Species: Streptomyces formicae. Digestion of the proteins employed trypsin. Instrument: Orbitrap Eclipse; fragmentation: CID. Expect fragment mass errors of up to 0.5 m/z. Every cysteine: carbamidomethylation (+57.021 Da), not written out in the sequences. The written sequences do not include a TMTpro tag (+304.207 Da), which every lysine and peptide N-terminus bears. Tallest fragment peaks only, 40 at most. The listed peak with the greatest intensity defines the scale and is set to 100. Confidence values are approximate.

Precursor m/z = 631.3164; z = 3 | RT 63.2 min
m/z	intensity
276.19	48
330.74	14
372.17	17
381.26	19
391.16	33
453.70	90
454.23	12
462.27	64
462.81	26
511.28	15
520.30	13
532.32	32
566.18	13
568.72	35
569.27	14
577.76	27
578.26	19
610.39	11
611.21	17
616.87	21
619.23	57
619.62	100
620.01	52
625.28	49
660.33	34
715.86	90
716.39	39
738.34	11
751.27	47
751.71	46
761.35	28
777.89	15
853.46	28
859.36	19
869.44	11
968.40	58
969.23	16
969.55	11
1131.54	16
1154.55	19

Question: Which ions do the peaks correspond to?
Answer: 276.19 is y(2), 330.74 is b(4)^2+, 381.26 is b(5)^2+, 391.16 is y(3), 462.27 is y(4), 462.81 is b(6)^2+, 511.28 is b(7)-18^2+, 520.30 is b(7)^2+, 532.32 is b(3), 566.18 is y(9)^2+, 568.72 is b(8)-18^2+, 577.76 is b(8)^2+, 616.87 is y(10)^2+, 625.28 is y(5), 660.33 is b(4), 715.86 is b(10)^2+, 738.34 is y(6), 751.27 is b(11)^2+, 761.35 is b(5), 853.46 is y(7), 859.36 is b(13)^2+, 968.40 is y(8), 969.23 is y(8) M+1, 1131.54 is y(9), 1154.55 is b(8)

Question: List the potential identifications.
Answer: AGVQTYDDLYADTR
Confidence: firm, 99%

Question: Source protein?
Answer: Glycoside hydrolase (KY5_1385c, A0A291Q4G2), residues 282 to 295.